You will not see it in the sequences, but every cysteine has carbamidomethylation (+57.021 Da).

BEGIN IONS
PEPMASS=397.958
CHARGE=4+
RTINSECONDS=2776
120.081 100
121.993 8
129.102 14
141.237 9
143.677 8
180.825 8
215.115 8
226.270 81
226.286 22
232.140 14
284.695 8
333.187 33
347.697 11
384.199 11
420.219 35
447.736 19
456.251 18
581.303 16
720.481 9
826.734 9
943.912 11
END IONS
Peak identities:
  232.140 y2 +GR
  333.187 y3 +T
  420.219 y4 +S
  581.303 b5
  347.697 b6²⁺ +L
  447.736 b8²⁺ +AE
  215.115 y2-NH3
  120.081 F immonium
Proposed peptide: KLDSHLAEQFSTGR
Match confidence: 0.90
Molecular formula: C68H109N21O23 | Explained intensity: 52% | Cleavages seen: 6 of 13 | Protein match: 40S ribosomal protein S8 (CHLRE_06g272800v5, A8HVQ1) | Protein positions: 155-168 | Taxon: Chlamydomonas reinhardtii | Neutral mass: 1587.803 Da | Order taken from the database: K1-H5, A7-E8, Q9-F10, G13-R14

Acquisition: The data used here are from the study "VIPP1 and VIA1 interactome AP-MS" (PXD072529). The study covers Synechocystis sp. PCC 6803 and Chlamydomonas reinhardtii. Digestion of the proteins employed trypsin. Fragmentation | HCD.